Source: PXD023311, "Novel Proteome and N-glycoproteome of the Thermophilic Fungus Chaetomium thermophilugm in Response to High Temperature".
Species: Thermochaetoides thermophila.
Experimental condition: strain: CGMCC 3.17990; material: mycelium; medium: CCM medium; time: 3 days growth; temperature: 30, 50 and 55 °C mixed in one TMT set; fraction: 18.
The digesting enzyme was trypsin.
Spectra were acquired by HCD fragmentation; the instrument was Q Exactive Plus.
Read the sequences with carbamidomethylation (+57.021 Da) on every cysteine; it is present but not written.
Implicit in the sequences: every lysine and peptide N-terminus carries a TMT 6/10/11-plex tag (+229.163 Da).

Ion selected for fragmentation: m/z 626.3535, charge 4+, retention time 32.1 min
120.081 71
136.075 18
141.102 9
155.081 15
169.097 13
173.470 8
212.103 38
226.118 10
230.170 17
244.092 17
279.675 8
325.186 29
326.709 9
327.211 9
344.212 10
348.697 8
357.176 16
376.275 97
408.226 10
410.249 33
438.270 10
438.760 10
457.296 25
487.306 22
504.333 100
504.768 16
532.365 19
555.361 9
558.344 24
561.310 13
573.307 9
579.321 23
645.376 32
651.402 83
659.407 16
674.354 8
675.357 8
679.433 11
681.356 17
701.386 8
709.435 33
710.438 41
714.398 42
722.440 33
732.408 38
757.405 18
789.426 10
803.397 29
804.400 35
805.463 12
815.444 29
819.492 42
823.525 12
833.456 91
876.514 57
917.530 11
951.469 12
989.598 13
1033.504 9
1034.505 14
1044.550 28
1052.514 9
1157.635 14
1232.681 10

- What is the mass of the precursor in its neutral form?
  The calculation (m/z − 1.00728) × 4 returns 2501.385 Da.

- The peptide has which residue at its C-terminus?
  It is lysine (K).

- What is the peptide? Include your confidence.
  NLTSSTPNLINELGPAFQK
Match confidence: 0.99

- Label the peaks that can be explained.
  120.081 -> imm F; 141.102 -> int(PA-CO); 155.081 -> int(GP); 169.097 -> int(PA); 212.103 -> int(PN); 226.118 -> int(GPA); 230.170 -> whole tag; 244.092 -> int(NE); 325.186 -> int(PNL); 344.212 -> b1; 357.176 -> int(INE); 376.275 -> y1; 410.249 -> y5^2; 438.270 -> int(PNLI); 438.760 -> y6^2; 457.296 -> b2; 487.306 -> y2-NH3; 504.333 -> y2; 558.344 -> b3; 645.376 -> b4; 651.402 -> y3; 681.356 -> int(PNLINE); 714.398 -> b5-H2O; 722.440 -> y4; 732.408 -> b5; 805.463 -> a6; 815.444 -> b6-H2O; 819.492 -> y5; 833.456 -> b6; 876.514 -> y6; 989.598 -> y7; 1044.550 -> b8; 1157.635 -> b9; 1232.681 -> y9
Another precursor seems to contribute: DLDTEFTLGPGILPR, 3+, precursor 625.01. Ions: 555.361 -> y5; 573.307 -> b3; 674.354 -> b4; 709.435 -> y7; 803.397 -> b5